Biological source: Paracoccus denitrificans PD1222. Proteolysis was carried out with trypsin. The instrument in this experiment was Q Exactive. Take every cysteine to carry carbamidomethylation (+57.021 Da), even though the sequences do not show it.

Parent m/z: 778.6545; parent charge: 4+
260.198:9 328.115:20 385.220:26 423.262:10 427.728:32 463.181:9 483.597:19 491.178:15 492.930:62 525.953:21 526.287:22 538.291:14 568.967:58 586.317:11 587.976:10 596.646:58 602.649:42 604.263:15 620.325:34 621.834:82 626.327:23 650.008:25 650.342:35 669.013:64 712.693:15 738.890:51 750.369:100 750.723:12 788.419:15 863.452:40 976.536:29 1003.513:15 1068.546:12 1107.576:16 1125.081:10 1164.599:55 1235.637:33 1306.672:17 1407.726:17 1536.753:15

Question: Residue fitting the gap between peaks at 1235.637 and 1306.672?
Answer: Here the gap is 71.035, a match for alanine (A) with its residue mass of 71.037.

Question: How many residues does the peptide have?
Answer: 28 residues long.

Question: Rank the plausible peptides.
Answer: IRDTRPDAVFAPHVETAAGMILPDDYIK 99%

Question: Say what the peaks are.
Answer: 260.198 y2, 328.115 int(PDD), 385.220 b3, 423.262 y3, 427.728 b7^2, 491.178 int(PDDY), 492.930 b13^3, 525.953 b14^3, 526.287 b14^3 isotope, 538.291 y4, 568.967 b15^3, 586.317 b10^2, 602.649 b16^3, 604.263 int(PDDYI), 621.834 b11^2, 626.327 b17^3, 650.008 b18^3, 650.342 b18^3 isotope, 669.013 b19^3, 712.693 b20^3, 738.890 b13^2, 750.369 y6, 788.419 b14^2, 863.452 y7, 976.536 y8, 1068.546 b20^2, 1107.576 y9, 1125.081 b21^2, 1164.599 y10, 1235.637 y11, 1306.672 y12, 1407.726 y13, 1536.753 y14